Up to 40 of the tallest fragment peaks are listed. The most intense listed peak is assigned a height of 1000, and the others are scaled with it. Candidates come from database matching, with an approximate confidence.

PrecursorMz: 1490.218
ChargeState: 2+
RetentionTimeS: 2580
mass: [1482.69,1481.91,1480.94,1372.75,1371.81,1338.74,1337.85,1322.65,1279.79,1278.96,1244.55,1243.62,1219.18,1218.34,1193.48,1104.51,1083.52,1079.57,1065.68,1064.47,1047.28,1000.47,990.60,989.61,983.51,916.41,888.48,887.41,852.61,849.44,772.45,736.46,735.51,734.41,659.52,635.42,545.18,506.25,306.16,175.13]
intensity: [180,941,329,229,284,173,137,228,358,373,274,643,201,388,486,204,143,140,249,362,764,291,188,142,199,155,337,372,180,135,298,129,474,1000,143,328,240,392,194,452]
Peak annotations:
y2 +MR: 306.16
y4 +TV: 506.25
y5 +E: 635.42
y6 +V: 734.41
y7 +D: 849.44
y9 +NT: 1064.47
y10 +E: 1193.48
y11 +E: 1322.65
y17++: 990.60
y18++ +L: 1047.28
y19++ +D: 1104.51
y21++ +NL: 1218.34
b5: 545.18
b7 +NL: 772.45
b8 +D: 887.41
b9 +L: 1000.47
b11 +KD: 1243.62
b12 +K: 1371.81
b9-NH3: 983.51
y1 or b2: 175.13
b24++ or y23-H2O++: 1337.85
parent-H2O++: 1480.94
y6 isotope: 735.51
b11 isotope: 1244.55
b12 isotope: 1372.75
Peptide: SSLQENLDLKDKQASEENTDVETVMR - confident
Elemental formula: C121H203N35O50S
Calculated mass: 2978.4139 Da
Explained intensity: 70%
Bonds covered: 14 of 25
Organism: Mus musculus
Neutral mass: 2978.421 Da

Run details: The specimen is from Mus musculus. The study examines the order of chromatin and transcription changes during X chromosome loss of activity, induced by doxycycline-driven Xist expression in female mouse embryonic stem cells. To find HDAC3 interaction partners, anti-FLAG immunoprecipitations from endogenously 3xFLAG-tagged HDAC3 cells were compared with untagged parental cells by label-free mass spectrometry, in five replicates each. Conditions of this sample: strain: TX1072 female embryonic stem cell line or derived clone; material: embryonic stem cell nuclear extract; extract: anti-FLAG immunoprecipitation, on-bead digest. Digestion enzyme: trypsin. Run on Orbitrap Fusion, fragmented with HCD. Fragment m/z values are accurate only to about 0.5.